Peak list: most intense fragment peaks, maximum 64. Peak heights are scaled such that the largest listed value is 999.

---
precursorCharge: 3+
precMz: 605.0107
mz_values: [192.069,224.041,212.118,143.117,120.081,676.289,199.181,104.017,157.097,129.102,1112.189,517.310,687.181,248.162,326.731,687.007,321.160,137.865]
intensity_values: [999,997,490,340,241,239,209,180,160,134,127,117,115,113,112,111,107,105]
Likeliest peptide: KALIVTADANEAVALSAR
Conf.: tentative, 60%
Other candidates: something else, tentative, 40%
Precursor neutral mass: 1812.010 Da
Peak annotations: 517.31 (y5)

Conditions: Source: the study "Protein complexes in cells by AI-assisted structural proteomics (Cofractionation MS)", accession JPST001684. The sample derives from Bacillus subtilis subsp. subtilis str. 168. Sample conditions: strain: 168. Peptides were produced with trypsin as the protease. Spectrometer: Q Exactive.